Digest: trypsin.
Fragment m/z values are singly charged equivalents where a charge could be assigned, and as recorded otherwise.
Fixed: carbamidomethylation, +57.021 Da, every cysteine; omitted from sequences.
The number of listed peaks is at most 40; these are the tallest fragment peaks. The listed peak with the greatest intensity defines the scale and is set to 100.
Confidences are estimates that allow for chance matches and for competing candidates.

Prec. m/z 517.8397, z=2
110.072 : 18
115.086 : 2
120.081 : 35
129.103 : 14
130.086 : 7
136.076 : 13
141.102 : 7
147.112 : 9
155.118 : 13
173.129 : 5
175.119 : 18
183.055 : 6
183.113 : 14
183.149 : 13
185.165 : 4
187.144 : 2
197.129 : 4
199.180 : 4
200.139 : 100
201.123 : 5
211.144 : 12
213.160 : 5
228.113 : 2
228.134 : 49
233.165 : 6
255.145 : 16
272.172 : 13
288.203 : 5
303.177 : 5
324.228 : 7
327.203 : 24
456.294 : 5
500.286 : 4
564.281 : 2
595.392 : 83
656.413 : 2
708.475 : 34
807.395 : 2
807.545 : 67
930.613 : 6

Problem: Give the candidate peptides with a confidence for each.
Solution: NIVLPLLPR [very high]

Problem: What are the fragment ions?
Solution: 175.119 (y1); 183.149 (internal LP-CO); 185.165 (internal IV-CO); 200.139 (a2); 211.144 (internal LP); 213.160 (internal IV); 228.134 (b2); 255.145 (y2-NH3); 272.172 (y2); 324.228 (internal LPL); 327.203 (b3); 595.392 (y5); 708.475 (y6); 807.545 (y7)